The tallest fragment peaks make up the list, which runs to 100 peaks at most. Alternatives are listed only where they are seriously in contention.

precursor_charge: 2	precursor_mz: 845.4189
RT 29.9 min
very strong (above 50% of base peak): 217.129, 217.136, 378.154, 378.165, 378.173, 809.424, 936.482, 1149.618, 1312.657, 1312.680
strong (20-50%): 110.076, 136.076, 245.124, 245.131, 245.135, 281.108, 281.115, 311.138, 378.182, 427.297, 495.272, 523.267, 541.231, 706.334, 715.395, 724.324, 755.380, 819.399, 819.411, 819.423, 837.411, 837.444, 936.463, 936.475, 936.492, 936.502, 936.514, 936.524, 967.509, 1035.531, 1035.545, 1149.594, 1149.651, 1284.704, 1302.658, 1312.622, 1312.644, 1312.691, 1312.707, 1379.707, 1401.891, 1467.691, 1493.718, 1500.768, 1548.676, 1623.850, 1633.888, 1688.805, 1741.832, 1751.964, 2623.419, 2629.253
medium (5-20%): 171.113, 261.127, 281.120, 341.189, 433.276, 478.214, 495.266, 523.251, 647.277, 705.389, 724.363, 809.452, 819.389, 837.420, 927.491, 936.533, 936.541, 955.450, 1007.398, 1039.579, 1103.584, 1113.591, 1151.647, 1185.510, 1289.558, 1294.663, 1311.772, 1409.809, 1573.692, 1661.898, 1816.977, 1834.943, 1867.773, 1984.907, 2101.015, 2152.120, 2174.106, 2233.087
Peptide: SANLHGGSLVVNYPFD
Confidence in the match: secure, 99%
Mods: none
Elemental formula: C76H112N20O24
Mass error: +4.4 ppm
Backbone bonds with an ion: 8 of 15
Protein: Carboxypeptidase D (CPD, O75976)
Taxon: Homo sapiens
Measured neutral mass: 1688.823 Da
Order not shown by the fragments: S1-H5, G6-S8, F15-D16
Fragment assignments:
281.115,y_2
378.165,y_3
541.231,y_4
523.267,b_5
724.324,b_8
837.420,b_9
936.492,b_10
1035.545,b_11
1149.594,b_12
1312.657,b_13
1035.531,y_9-H2O
706.334,b_8-H2O
819.411,b_9-H2O
1294.663,b_13-H2O
245.124,a_3
495.266,a_5
809.424,a_9
136.076,Y immonium

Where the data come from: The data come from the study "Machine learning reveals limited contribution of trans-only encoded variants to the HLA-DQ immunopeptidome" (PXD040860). Sampled organism(s): Homo sapiens. Note that the peptides were measured with no protease digestion. The peptides were measured on TripleTOF 5600.